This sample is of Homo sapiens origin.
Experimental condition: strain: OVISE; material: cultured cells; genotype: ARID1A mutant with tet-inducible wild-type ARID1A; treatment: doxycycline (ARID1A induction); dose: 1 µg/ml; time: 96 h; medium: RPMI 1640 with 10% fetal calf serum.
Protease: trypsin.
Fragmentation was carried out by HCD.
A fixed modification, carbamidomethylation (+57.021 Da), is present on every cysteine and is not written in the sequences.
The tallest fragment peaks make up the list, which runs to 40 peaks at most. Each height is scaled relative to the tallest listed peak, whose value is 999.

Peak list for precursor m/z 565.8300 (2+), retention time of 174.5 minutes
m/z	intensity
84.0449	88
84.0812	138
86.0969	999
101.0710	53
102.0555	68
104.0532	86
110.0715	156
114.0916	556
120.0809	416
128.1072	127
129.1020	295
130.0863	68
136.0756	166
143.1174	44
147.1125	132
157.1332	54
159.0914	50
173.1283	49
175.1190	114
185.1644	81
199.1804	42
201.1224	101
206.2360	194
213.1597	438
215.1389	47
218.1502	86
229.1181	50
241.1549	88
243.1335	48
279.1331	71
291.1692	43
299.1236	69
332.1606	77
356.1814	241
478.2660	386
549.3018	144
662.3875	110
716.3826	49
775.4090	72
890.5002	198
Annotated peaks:
mz,ion
147.11,y1+ +K
218.15,y2+ +A
478.27,y4+ +PY
549.30,y5+ +A
662.39,y6+ +L
890.50,y8+ +DL
241.15,b2+ +[Acetyl]-VV
356.18,b3+ +D
129.10,y1-H2O+
130.09,y1-NH3+
201.12,y2-NH3+
114.09,a1+
213.16,a2+
229.12,DL internal
332.16,APY internal
84.08,imm K-NH3
86.10,imm L/I
136.08,imm Y
First choice: [Acetyl]-VVDLLAPYAK - very high, 99%
Mods: acetylation on the N-terminus
Explained intensity: 68%
Bonds covered: 7 of 9
Source protein: ATP synthase F(1) complex subunit beta, mitochondrial (ATP5F1B, P06576)
Species: Homo sapiens